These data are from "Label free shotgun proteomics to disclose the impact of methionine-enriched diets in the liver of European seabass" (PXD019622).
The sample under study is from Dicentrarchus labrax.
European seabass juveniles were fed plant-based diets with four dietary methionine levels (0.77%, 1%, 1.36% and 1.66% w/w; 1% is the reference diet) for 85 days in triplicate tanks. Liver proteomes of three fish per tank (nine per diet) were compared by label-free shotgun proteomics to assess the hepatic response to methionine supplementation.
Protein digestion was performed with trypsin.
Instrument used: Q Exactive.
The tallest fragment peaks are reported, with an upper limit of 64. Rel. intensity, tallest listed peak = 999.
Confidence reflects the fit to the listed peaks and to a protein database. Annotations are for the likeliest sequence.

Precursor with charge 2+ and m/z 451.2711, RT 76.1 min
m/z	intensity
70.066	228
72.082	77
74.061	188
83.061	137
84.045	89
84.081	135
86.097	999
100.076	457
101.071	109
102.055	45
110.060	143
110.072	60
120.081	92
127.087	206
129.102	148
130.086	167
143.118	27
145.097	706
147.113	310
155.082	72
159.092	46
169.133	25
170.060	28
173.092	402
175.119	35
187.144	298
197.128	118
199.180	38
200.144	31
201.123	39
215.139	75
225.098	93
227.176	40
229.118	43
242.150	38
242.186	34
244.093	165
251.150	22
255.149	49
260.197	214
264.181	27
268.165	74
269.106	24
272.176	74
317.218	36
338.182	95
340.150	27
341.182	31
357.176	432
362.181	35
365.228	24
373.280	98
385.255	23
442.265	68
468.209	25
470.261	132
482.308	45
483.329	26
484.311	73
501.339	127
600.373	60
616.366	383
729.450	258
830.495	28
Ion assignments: y1+ at 147.113 | y2+ at 260.197 | y3+ at 373.280 | y4+ at 501.339 | y5+ at 616.366 | y6+ at 729.450 | y6++ at 365.228 | y7+ at 830.495 | b2+ at 173.092 | y1-H2O+ at 129.102 | y1-NH3+ at 130.086 | y2-H2O+ at 242.186 | y4-H2O+ at 483.329 | y4-NH3+ at 484.311 | b2-H2O+ at 155.082 | b3-H2O+ at 268.165 | a2+ at 145.097 | p-H2O++ at 442.265 | int(TL-CO) at 187.144 | int(TL-H2O) at 197.128 | int(LL-CO) at 199.180 | int(LD-CO) at 201.123 | int(TL) at 215.139 | int(LL) at 227.176 | int(LD) at 229.118 | int(QL) at 242.150 | int(DQ) at 244.093 | int(LDQ) at 357.176 | int(LDQL) at 470.261 | immonium T at 74.061 | immonium Q-NH3 at 84.045 | immonium K-NH3 at 84.081 | immonium L/I at 86.097 | immonium Q at 101.071
First choice: ATLDQLLK (prob. 0.99)
Modified residues: none; Molecular formula: C40H72N10O13; Monoisotopic mass: 900.5280 Da; Mass error: -0.4 ppm; Bond coverage: 7 of 7; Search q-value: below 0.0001; Organism: Dicentrarchus labrax